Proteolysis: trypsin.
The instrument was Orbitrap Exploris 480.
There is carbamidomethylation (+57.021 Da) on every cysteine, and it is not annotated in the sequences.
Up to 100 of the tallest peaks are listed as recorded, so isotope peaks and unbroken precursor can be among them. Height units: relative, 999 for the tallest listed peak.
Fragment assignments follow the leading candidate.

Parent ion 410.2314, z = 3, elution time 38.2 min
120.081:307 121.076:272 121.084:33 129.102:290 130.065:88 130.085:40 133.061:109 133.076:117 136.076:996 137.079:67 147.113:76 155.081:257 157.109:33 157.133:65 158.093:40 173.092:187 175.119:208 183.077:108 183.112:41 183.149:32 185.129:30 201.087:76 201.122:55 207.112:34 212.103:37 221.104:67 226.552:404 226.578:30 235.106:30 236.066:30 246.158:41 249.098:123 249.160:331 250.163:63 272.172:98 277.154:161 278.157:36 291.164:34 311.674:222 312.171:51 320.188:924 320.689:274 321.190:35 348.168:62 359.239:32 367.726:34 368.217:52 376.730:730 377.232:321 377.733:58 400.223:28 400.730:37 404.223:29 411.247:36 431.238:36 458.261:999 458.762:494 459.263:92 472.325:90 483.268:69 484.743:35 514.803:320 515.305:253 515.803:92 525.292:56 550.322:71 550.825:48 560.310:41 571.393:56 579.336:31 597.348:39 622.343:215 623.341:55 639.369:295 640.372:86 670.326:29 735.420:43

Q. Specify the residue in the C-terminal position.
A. Arginine, i.e. R.

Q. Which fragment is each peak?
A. 458.261 [y7²⁺] | 136.076 [immonium Y] | 320.188 [y5²⁺] | 376.730 [y6²⁺] | 458.762 [y7²⁺ 13C] | 249.160 [internal-LY-CO] | 377.232 [y6²⁺ 13C] | 514.803 [y8²⁺] | 639.369 [y5] | 320.689 [y5²⁺ 13C] | 515.305 [y8²⁺ 13C] | 311.674 [y5-NH3²⁺] | 622.343 [y5-NH3] | 175.119 [y1] | 173.092 [a2] | 277.154 [internal-LY] | 183.077 [b2-H2O] | 272.172 [y2] | 515.803 [y8²⁺ 13C2] | 459.263 [y7²⁺ 13C2] | 640.372 [y5 13C] | 201.087 [b2] | 550.322 [y9²⁺] | 137.079 [immonium Y 13C] | 157.133 [internal-AL-CO] | 250.163 [internal-LY-CO 13C] | 377.733 [y6²⁺ 13C2] | 525.292 [y4-NH3] | 623.341 [y5-NH3 13C] | 368.217 [y6-NH3²⁺] | 550.825 [y9²⁺ 13C] | 735.420 [y6-NH3] | 158.093 [y1-NH3] | 212.103 [internal-PN] | 278.157 [internal-LY 13C] | 321.190 [y5²⁺ 13C2] | 157.109 [y1-H2O] | 185.129 [internal-AL] | 404.223 [precursor-H2O³⁺]

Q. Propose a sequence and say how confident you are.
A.
- EALYLPNRPR - very strong, 99%